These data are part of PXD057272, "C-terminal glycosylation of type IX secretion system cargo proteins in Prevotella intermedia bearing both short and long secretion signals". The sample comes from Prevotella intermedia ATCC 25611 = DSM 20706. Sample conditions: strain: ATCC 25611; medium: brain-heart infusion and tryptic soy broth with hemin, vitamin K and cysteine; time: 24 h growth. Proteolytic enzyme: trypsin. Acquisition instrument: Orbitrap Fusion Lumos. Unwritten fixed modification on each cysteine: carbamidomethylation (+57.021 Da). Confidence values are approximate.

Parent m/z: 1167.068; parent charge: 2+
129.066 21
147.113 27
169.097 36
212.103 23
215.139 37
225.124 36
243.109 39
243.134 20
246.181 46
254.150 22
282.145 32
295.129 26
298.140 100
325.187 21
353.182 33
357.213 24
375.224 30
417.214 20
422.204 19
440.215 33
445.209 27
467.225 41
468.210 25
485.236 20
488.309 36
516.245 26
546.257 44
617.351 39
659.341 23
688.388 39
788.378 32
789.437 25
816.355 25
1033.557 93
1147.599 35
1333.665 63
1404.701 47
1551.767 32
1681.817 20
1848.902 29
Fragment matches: 147.113 y1 +K, 246.181 y2 +V, 375.224 y3 +E, 488.309 y4 +I, 617.351 y5 +E, 688.388 y6 +A, 789.437 y7 +T, 1033.557 y9 +PF, 1147.599 y10 +N, 1333.665 y12 +GE, 1404.701 y13 +A, 1551.767 y14 +F, 1848.902 y17 +PAE, 243.134 b2 +EL, 485.236 b5 +GAN, 357.213 y3-18, 225.124 b2-18, 282.145 b3-18, 353.182 b4-18, 467.225 b5-18, 468.210 b5-17, 215.139 a2, 129.066 internal GA, 169.097 internal PA, 212.103 internal NP, 243.109 internal GAN, 298.140 internal PAE, 417.214 internal PFTA, 445.209 internal PAEF, 516.245 internal PAEFA, 546.257 internal PFTAE, 659.341 internal PFTAEI
Proposed peptide: ELGANPAEFAGENPFTAEIEVK
Probability correct: 99%
Molecular formula: C104H157N25O36
Theoretical neutral mass: 2332.1223 Da
Explained intensity: 85%
Bonds covered: 14 of 21